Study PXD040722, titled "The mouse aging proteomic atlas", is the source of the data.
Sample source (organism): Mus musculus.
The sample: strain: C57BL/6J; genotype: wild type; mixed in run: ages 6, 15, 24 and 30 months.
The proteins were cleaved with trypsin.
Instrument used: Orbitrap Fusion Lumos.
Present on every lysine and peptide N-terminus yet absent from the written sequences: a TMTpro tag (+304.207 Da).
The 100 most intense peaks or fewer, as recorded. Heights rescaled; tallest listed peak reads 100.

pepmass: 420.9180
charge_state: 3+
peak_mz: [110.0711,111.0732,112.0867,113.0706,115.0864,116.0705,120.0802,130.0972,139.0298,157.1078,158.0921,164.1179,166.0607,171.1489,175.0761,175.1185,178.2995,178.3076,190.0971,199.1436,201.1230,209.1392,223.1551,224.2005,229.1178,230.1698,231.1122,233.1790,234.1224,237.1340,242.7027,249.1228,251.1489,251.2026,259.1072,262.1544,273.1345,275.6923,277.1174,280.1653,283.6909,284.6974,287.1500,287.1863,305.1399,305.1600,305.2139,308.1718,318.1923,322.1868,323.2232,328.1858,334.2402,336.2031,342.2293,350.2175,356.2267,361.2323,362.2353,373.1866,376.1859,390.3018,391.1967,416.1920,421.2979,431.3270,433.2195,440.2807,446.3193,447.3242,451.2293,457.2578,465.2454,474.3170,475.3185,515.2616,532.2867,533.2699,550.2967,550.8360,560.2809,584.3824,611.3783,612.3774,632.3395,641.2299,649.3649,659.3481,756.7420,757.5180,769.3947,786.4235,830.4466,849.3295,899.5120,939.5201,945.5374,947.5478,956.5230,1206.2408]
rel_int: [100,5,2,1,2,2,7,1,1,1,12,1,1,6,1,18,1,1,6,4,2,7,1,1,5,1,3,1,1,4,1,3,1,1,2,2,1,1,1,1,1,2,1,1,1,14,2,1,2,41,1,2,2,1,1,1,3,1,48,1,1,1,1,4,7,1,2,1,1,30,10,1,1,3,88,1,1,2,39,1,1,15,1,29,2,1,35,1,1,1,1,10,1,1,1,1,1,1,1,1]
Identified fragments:
175.1185 → y1
322.1868 → y2
451.2293 → y3
550.2967 → y4
649.3649 → y5
786.4235 → y6
899.5120 → y7
362.2353 → b1
475.3185 → b2
612.3774 → b3
356.2267 → b4++
157.1078 → y1-H2O
158.0921 → y1-NH3
305.1600 → y2-NH3
433.2195 → y3-H2O
532.2867 → y4-H2O
533.2699 → y4-NH3
632.3395 → y5-NH3
769.3947 → y6-NH3
334.2402 → a1
447.3242 → a2
584.3824 → a3
171.1489 → int(VV-CO)
199.1436 → int(VV)
201.1230 → int(VE-CO)
209.1392 → int(HV-CO)
223.1551 → int(LH-CO)
229.1178 → int(VE)
237.1340 → int(HV)
249.1228 → int(EF-CO)
251.1489 → int(LH)
259.1072 → int(EF-H2O)
277.1174 → int(EF)
328.1858 → int(VVE)
336.2031 → int(HVV)
350.2175 → int(LHV)
376.1859 → int(VEF)
465.2454 → int(HVVE)
110.0711 → imm. H
112.0867 → imm. R-NH3
120.0802 → imm. F
305.2139 → cleaved tag
111.0732 → imm. H isotope
Candidate: GLHVVEFR
Probability correct: 99%
Calculated monoisotopic mass: 1259.7311 Da
Cleavages seen: 7 of 7
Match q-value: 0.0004
Protein's organism: Mus musculus
Neutral mass: 1259.732 Da